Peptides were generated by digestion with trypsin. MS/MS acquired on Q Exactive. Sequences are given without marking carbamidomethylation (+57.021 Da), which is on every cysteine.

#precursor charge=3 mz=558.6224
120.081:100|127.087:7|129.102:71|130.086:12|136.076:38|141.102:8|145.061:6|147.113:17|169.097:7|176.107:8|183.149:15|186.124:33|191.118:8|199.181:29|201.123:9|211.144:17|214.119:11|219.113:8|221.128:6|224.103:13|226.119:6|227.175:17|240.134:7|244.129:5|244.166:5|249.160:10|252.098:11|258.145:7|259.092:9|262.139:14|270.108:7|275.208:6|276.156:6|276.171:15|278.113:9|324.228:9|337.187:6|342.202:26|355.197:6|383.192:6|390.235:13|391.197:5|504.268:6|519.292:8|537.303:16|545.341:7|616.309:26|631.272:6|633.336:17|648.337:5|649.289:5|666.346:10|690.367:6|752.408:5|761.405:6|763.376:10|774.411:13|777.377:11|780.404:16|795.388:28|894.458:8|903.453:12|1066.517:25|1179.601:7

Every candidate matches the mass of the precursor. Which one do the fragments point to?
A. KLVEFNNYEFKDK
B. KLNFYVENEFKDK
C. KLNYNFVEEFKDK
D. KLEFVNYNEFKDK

Choice C (KLNYNFVEEFKDK).

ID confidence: confident, 99%
Ion assignments: 120.08 [immonium F], 129.10 [y1-H2O], 136.08 [immonium Y], 795.39 [y6], 616.31 [b5-NH3], 147.11 [y1], 633.34 [b5], 780.40 [b6], 537.30 [y4], 276.17 [int(FK)], 262.14 [y2], 390.24 [y3], 130.09 [y1-NH3], 777.38 [y6-H2O], 763.38 [b6-NH3], 666.35 [y5], 259.09 [int(EE)], 278.11 [int(NY)], 894.46 [y7], 519.29 [b4], 244.13 [y2-H2O], 752.41 [a6], 391.20 [int(LNY)], 648.34 [y5-H2O]